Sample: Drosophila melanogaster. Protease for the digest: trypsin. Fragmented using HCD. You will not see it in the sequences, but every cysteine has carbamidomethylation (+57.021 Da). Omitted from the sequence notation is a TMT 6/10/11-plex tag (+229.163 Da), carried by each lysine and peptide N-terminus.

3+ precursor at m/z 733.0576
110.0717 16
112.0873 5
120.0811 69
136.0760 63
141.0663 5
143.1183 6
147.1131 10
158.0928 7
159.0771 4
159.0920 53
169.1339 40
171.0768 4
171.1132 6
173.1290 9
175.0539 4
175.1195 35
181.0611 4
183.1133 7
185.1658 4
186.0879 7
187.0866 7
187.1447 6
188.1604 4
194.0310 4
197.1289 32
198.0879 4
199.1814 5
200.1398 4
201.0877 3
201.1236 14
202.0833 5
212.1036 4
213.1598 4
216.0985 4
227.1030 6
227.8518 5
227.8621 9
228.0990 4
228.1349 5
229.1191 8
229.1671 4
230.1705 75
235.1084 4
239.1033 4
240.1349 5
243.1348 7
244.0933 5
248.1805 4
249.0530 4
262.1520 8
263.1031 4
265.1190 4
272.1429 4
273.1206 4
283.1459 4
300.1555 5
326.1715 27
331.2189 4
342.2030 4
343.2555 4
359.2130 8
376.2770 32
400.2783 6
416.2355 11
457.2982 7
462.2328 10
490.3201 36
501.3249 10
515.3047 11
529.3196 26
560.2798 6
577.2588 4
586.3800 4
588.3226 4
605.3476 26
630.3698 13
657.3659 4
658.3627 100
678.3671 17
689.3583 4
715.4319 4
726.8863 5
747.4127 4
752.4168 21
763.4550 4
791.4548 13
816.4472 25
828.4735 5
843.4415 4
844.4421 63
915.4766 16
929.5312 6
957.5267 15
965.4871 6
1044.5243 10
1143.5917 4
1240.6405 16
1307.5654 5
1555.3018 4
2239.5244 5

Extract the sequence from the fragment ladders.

Neutral mass 2196.151 Da (precursor m/z 733.0576, 3+).

In the y series, reading runs from the C-terminus and begins at water plus a proton (19.018):
y1 376.2770: +357.2592 = K(+229.16)
y2 490.3201: +114.0431 = N
y3 605.3476: +115.0275 = D
y4 752.4168: +147.0692 = F
y5 915.4766: +163.0598 = Y
y6 1044.5243: +129.0477 = E
y7 1143.5917: +99.0674 = V
y8 1240.6405: +97.0488 = P
Step from the last y ion to MH+: 956.52 = an unread stretch

Take a proton (1.007) as the start and read the b series from the N-terminus:
b1 359.2130: +358.2057 = E with the terminal +229.16
b2 416.2355: +57.0225 = G
b3 529.3196: +113.0841 = L/I
b4 658.3627: +129.0431 = E
b5 844.4421: +186.0794 = W
b6 957.5267: +113.0846 = L/I

We match the spectrum to EGIEWIPVEYFDNK, calculated mass 2196.151 Da. The mass differences alone cannot distinguish L from I.

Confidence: almost certain
Peak annotations: 120.0811 [immonium F] | 136.0760 [immonium Y] | 143.1183 [GI-CO internal] | 159.0920 [immonium W] | 169.1339 [PV-CO internal] | 171.1132 [GI internal] | 197.1289 [PV internal] | 201.1236 [VE-CO internal] | 229.1191 [VE internal] | 230.1705 [cleaved tag] | 235.1084 [FD-CO internal] | 243.1348 [IE internal] | 263.1031 [FD internal] | 300.1555 [GIE internal] | 326.1715 [PVE internal] | 331.2189 [a1] | 359.2130 [b1] | 376.2770 [y1] | 416.2355 [b2] | 490.3201 [y2] | 501.3249 [a3] | 529.3196 [b3] | 588.3226 [y3-NH3] | 605.3476 [y3] | 630.3698 [a4] | 658.3627 [b4] | 752.4168 [y4] | 816.4472 [a5] | 844.4421 [b5] | 915.4766 [y5] | 929.5312 [a6] | 957.5267 [b6] | 1044.5243 [y6] | 1143.5917 [y7] | 1240.6405 [y8]